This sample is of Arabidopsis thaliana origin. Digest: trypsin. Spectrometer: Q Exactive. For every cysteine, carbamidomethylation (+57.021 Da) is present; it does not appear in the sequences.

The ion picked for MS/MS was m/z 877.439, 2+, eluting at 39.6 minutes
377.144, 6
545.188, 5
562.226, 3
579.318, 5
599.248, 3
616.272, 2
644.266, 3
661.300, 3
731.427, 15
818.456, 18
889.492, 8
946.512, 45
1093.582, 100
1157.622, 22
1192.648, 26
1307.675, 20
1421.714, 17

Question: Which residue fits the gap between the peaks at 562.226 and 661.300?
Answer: A residue mass of 99.068, that of valine (V), matches the observed gap of 99.074.

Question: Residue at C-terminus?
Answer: R = arginine.

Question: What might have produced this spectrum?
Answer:
* ANFNDVFGASPQLFAR | confident

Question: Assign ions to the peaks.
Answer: internal FND (377.144), b5 (562.226), b6-NH3 (644.266), b6 (661.300), y6 (731.427), y7 (818.456), y8 (889.492), y9 (946.512), y10 (1093.582), y11 (1192.648), y12 (1307.675), y13 (1421.714)

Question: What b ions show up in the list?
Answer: b5 and b6.